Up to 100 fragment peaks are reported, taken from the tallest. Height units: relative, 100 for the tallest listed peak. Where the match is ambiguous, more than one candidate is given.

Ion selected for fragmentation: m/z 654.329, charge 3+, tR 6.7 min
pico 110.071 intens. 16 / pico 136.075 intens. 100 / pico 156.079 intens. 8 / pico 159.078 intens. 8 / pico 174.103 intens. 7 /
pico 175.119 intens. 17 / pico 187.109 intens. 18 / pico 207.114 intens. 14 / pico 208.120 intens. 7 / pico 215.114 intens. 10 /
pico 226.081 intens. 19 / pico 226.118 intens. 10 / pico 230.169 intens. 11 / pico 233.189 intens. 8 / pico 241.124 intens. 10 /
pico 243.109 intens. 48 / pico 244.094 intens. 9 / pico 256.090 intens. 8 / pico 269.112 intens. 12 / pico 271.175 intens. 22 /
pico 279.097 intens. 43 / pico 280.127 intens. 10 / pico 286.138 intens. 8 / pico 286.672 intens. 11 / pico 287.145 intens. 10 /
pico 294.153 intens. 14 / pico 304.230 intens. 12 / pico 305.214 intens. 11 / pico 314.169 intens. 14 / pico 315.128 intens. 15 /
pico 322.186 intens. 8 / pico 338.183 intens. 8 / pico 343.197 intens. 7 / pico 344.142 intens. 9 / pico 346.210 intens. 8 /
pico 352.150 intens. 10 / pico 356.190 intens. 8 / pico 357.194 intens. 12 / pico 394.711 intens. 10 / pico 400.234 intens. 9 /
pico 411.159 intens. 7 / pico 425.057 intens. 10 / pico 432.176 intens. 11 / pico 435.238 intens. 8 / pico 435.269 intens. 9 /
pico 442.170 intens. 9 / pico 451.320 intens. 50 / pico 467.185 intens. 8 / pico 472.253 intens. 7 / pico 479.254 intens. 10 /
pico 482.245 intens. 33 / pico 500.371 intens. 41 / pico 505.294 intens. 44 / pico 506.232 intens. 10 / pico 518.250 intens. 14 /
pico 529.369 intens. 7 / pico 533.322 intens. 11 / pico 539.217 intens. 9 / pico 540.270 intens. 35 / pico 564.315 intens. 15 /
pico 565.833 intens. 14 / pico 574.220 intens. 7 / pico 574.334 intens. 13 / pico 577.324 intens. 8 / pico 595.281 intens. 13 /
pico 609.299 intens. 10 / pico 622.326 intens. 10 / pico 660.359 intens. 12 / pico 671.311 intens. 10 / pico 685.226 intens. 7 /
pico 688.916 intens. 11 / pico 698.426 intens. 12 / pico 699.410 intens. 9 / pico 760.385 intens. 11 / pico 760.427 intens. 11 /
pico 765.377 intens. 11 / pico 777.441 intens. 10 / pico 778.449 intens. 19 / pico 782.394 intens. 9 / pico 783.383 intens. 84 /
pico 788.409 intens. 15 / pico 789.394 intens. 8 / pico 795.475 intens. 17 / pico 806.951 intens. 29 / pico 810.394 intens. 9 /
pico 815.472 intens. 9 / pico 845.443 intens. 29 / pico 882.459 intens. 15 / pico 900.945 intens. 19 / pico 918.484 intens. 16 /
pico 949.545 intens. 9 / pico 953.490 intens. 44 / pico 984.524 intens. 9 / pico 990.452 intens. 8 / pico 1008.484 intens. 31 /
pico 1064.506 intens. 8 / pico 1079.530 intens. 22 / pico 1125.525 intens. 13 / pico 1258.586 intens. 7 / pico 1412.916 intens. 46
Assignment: [TMTpro]-AEYDVAYGESHLFR, probability 99%
Modifications: a TMTpro tag on the N-terminus | Chemical formula: C83[13C]7H130N20[15N]2O27 | Theoretical neutral mass: 1959.9651 Da | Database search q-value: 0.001 | Protein: Collagen alpha-1(VI) chain (COL6A1, P12109) | Protein positions: 992-1005 | Protein's organism: Homo sapiens | Peptide ends: one end was not made by the enzyme | Residues the ladder does not order: A1-E2, Y3-D4, E9-S10
Matched peaks: 136.075 imm Y, 783.383 b4, 505.294 b2, 953.490 b6, 540.270 y9++, 1008.484 y8, 845.443 y7, 1079.530 y9, 175.119 y1, 110.071 imm H, 882.459 b5, 788.409 y6, 305.214 tag ion, 286.672 y4++, 765.377 b4-H2O, 394.711 y6++, 435.269 y3, 322.186 y2, 286.138 int DVA, 338.183 int SHL

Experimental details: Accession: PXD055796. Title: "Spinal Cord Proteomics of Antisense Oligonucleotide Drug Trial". The sample was taken from Homo sapiens. Enzyme used for proteolysis: trypsin. The fragmentation method was HCD, and the measurements were made on Orbitrap Astral.